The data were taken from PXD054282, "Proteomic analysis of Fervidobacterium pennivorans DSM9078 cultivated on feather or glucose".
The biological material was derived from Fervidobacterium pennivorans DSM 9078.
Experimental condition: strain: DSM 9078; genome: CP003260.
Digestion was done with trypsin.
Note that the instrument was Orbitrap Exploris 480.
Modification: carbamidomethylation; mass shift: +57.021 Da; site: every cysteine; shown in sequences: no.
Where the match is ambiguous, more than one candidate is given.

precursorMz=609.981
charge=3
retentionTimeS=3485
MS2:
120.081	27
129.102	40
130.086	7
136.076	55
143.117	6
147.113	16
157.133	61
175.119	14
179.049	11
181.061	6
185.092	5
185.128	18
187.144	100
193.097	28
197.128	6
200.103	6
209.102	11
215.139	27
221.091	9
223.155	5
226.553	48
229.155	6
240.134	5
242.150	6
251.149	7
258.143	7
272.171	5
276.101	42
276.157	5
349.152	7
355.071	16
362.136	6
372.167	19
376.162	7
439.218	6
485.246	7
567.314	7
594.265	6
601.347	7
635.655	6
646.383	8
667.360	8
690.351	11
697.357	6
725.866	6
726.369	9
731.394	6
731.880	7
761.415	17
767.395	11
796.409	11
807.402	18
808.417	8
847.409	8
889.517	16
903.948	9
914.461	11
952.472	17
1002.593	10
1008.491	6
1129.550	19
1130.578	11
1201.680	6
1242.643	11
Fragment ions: 147.113 (y1); 276.157 (y2); 439.218 (y3); 567.314 (y4); 767.395 (y6); 1129.550 (y9); 1242.643 (y10); 690.351 (y11++); 725.866 (y12++); 807.402 (y13++); 215.139 (b2); 129.102 (y1-H2O); 130.086 (y1-NH3); 258.143 (y2-H2O); 197.128 (b2-H2O); 187.144 (a2); 914.461 (prec++); 372.167 (internal-YAH); 120.081 (Imm-F); 136.076 (Imm-Y); 726.369 (y12++ 13C)
Candidate: TLYAHLSQFAEKYEK
Est. probability: 99%
Formula: C85H126N20O25
Monoisotopic mass: 1826.9203 Da
Explained intensity: 45%
Species: Fervidobacterium pennivorans